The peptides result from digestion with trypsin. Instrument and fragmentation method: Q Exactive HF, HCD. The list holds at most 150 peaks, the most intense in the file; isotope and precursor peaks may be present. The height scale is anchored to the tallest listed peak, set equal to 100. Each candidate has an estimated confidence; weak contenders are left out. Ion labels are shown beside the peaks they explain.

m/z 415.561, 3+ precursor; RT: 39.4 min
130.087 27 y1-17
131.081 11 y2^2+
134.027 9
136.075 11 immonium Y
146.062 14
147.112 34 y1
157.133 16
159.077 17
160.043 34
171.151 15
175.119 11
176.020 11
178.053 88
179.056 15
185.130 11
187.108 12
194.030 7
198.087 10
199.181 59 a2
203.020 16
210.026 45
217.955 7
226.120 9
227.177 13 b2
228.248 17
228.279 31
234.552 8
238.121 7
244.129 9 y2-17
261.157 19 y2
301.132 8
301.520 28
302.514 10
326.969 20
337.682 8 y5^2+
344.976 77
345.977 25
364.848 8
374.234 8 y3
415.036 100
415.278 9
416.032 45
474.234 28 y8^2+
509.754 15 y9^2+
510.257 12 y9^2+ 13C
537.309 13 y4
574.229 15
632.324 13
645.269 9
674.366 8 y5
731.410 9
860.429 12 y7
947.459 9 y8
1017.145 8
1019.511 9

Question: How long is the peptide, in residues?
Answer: 11 residues in total.

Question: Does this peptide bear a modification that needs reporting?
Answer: No, none.

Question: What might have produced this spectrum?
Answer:
  LLASGEHYINK [very high, 99%]

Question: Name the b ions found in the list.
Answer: b2.

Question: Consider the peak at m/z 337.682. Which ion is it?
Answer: The m/z 337.682 peak is y5^2+, meaning the last 5 residues (HYINK), charge 2+.

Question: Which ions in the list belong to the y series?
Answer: y1, y2, y3, y4, y5, y7, y8 and y9.